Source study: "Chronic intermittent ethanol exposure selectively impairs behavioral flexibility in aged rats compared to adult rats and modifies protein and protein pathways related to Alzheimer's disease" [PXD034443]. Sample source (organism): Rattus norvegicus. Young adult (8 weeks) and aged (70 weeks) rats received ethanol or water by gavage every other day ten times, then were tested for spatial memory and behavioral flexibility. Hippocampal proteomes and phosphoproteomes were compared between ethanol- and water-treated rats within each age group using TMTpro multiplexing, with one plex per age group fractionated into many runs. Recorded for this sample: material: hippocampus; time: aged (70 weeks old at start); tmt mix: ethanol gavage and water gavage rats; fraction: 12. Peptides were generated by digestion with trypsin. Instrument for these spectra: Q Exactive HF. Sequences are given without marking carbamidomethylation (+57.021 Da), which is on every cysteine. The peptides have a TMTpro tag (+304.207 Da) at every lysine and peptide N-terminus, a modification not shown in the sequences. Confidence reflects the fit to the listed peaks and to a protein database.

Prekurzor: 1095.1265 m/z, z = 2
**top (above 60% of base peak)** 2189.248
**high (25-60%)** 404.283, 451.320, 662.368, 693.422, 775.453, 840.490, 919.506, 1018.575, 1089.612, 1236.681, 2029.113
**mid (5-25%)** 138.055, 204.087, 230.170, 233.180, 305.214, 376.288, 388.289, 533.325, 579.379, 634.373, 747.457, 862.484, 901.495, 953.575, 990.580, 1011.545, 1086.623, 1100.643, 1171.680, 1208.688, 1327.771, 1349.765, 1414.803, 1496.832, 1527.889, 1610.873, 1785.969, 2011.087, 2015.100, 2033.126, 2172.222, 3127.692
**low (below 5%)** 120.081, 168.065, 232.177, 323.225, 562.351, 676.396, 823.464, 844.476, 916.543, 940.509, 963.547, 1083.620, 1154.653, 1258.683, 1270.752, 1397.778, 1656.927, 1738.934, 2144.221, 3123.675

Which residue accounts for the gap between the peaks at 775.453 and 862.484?
The interval measures 87.031 and matches serine (S), residue mass 87.032.

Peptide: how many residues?
14 residues long.

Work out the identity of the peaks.
451.320 → y1 +K
579.379 → y2 +Q
693.422 → y3 +N
840.490 → y4 +F
953.575 → y5 +I
1100.643 → y6 +F
1171.680 → y7 +A
1270.752 → y8 +V
1327.771 → y9 +G
1414.803 → y10 +S
1527.889 → y11 +I
1656.927 → y12 +E
1785.969 → y13 +E
404.283 → b1 +V
533.325 → b2 +E
662.368 → b3 +E
775.453 → b4 +I
862.484 → b5 +S
919.506 → b6 +G
1018.575 → b7 +V
1089.612 → b8 +A
1236.681 → b9 +F
1349.765 → b10 +I
1496.832 → b11 +F
1610.873 → b12 +N
1738.934 → b13 +Q
562.351 → y2-NH3
676.396 → y3-NH3
823.464 → y4-NH3
1083.620 → y6-NH3
1154.653 → y7-NH3
1397.778 → y10-NH3
844.476 → b5-H2O
901.495 → b6-H2O
376.288 → a1
634.373 → a3
747.457 → a4
990.580 → a7
1208.688 → a9
1086.623 → precursor-NH3²⁺
2189.248 → precursor
120.081 → Imm-F
305.214 → tag ion

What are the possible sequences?
VEEISGVAFIFNQK
Conf.: 99%

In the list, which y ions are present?
y1, y2, y3, y4, y5, y6, y7, y8, y9, y10, y11, y12 and y13.